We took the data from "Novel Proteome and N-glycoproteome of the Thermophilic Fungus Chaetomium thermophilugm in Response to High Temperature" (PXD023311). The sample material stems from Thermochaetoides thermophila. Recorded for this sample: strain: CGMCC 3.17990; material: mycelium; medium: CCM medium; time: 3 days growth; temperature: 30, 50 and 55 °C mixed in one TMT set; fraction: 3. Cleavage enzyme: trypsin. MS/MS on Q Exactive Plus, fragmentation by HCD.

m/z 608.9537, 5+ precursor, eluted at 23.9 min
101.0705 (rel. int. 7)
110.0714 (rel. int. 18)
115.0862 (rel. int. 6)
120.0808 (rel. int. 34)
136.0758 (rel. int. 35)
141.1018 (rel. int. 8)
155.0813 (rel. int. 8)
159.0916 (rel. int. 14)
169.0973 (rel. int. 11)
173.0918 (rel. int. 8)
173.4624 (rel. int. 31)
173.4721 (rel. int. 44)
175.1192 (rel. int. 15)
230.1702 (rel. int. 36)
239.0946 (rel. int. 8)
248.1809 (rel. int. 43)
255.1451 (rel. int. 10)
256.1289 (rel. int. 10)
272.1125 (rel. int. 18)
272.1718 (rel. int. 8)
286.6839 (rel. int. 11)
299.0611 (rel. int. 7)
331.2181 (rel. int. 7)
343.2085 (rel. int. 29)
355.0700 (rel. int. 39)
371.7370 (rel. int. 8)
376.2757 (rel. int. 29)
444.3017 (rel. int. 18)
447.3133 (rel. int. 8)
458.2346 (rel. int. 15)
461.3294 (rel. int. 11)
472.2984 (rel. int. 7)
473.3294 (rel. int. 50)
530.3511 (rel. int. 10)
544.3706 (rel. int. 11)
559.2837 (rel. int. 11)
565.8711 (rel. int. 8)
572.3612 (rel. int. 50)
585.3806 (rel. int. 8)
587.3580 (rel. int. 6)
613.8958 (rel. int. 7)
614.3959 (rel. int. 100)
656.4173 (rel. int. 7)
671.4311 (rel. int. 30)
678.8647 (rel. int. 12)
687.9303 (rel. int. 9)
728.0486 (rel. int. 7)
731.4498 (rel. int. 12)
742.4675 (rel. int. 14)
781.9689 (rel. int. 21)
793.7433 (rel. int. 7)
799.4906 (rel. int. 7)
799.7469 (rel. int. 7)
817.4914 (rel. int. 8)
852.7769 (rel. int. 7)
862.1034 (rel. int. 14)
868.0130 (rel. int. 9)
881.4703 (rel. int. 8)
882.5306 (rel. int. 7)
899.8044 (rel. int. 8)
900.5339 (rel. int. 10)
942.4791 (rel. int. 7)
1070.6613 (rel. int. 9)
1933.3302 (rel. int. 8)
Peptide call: (tmt)-TLQVAGTYATATATSFPAK(tmt)QTPK(tmt) - confident
Chemical formula: C129[13C]12H229N30[15N]3O40
Calculated mass: 3039.7213 Da
Mass error: +3.5 ppm
Explained intensity: 56%
From protein: Glucoamylase (CTHT_0002240, G0RZA2)
Precursor neutral mass: 3039.732 Da
Peak identities: 376.2757 -> y1, 473.3294 -> y2, 530.3511 -> y5(2+), 565.8711 -> y6(2+), 614.3959 -> y7(2+), 687.9303 -> y8(2+), 731.4498 -> y9(2+), 781.9689 -> y10(2+), 817.4914 -> y11(2+), 868.0130 -> y12(2+), 331.2181 -> b1, 444.3017 -> b2, 572.3612 -> b3, 671.4311 -> b4, 742.4675 -> b5, 799.4906 -> b6, 900.5339 -> b7, 343.2085 -> y4-NH3(2+), 882.5306 -> b7-H2O, 544.3706 -> a3, 141.1018 -> int. PA-CO, 155.0813 -> int. AT-H2O, 169.0973 -> int. PA, 173.0918 -> int. AT, 101.0705 -> imm. Q, 120.0808 -> imm. F, 136.0758 -> imm. Y, 230.1702 -> intact tag